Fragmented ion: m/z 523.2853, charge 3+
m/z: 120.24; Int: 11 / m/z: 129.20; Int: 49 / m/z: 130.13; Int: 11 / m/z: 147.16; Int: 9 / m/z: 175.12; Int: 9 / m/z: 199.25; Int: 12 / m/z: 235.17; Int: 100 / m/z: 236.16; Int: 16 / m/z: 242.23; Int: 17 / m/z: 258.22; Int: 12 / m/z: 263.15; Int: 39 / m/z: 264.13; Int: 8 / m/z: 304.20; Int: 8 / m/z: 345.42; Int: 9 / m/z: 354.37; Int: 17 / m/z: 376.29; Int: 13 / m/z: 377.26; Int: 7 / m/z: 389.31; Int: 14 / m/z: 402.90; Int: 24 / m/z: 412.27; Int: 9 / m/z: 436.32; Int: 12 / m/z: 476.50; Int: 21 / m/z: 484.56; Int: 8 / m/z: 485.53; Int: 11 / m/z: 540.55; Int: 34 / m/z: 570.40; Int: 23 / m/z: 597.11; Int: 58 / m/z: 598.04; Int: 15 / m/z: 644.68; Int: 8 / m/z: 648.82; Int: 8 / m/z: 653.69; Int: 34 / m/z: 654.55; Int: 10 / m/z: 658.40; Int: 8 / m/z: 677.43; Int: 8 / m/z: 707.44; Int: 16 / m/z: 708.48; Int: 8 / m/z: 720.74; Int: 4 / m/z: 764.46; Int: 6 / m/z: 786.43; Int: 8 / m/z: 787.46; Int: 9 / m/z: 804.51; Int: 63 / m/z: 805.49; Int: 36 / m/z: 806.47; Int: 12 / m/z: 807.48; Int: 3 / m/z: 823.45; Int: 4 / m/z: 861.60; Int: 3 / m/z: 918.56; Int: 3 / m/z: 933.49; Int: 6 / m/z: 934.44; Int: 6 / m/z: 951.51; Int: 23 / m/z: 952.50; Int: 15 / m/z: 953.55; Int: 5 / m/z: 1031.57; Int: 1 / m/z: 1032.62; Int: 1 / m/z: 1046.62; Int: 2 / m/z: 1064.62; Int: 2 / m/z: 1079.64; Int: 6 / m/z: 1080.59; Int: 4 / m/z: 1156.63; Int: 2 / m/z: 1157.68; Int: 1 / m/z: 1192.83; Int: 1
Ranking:
* DFILKFPHSAHQK: 99%
Modified residues: none; Calculated mass: 1566.8307 Da; Precursor error: +2.1 ppm; Share of listed intensity explained: 79%; Protein: Large ribosomal subunit protein eL14 (RPL14, P50914); Location: 59-71; Peptide ends: one end was not made by the enzyme; Order not fixed by the main ion series: D1-F2, H11-Q12
Fragment matches: 120.24 (immonium F) | 129.20 (y1-H2O) | 147.16 (y1) | 235.17 (a2) | 242.23 (y4++) | 258.22 (y2-NH3) | 263.15 (b2) | 345.42 (y6-H2O++) | 354.37 (y6++) | 376.29 (b3) | 402.90 (y7++) | 412.27 (y3) | 436.32 (y11+++) | 476.50 (y8++) | 540.55 (y9++) | 570.40 (y5) | 597.11 (y10++) | 644.68 (y11-H2O++) | 653.69 (y11++) | 707.44 (y6) | 708.48 (y6 isotope) | 764.46 (b6) | 786.43 (y7-H2O) | 787.46 (y7-NH3) | 804.51 (y7) | 805.49 (y7 isotope) | 861.60 (b7) | 933.49 (y8-H2O) | 934.44 (y8-NH3) | 951.51 (y8) | 952.50 (y8 isotope) | 1079.64 (y9) | 1080.59 (y9 isotope) | 1156.63 (b10) | 1157.68 (b10 isotope) | 1192.83 (y10)

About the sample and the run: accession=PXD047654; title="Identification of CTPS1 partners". Sample species: Homo sapiens. Conditions of this sample: strain: HEK293T; material: cells; extract: GFP-Trap immunoprecipitate, on-bead tryptic digest. Enzyme used for proteolysis: trypsin. The spectra come from Orbitrap Fusion, and fragmentation was by HCD. Low-resolution MS/MS; allow 0.5 m/z on fragment masses.